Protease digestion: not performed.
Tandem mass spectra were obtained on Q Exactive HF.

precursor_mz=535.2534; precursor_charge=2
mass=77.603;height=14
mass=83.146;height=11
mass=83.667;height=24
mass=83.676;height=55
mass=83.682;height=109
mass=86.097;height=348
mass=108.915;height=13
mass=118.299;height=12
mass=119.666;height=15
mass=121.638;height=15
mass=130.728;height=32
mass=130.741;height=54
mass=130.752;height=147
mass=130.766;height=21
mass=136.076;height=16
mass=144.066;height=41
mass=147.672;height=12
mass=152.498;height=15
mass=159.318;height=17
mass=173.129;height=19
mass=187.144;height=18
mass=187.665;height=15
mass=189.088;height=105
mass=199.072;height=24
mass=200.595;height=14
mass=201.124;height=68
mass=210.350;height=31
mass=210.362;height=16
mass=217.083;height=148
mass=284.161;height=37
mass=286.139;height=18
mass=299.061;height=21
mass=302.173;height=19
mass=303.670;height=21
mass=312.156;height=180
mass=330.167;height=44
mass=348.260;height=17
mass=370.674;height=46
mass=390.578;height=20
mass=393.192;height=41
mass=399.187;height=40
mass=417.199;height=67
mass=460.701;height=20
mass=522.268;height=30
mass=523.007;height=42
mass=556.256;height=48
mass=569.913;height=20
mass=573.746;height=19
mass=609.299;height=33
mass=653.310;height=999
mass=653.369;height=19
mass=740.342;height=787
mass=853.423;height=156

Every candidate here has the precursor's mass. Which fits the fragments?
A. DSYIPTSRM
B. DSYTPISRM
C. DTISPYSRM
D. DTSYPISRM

Best fit: C
Matches among the b and y ions: 1 for A, 2 for B, 9 for C and 4 for D.

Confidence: very high, 99%
Fragment matches: y(3) 393.192 | y(4) 556.256 | y(5) 653.310 | y(6) 740.342 | y(6)²⁺ 370.674 | y(7) 853.423 | b(2) 217.083 | b(3) 330.167 | b(4) 417.199 | b(2)-H2O 199.072 | b(3)-H2O 312.156 | b(4)-H2O 399.187 | a(2) 189.088 | a(3) 302.173 | internal-IS-CO 173.129 | internal-IS 201.124 | immonium L/I 86.097 | immonium Y 136.076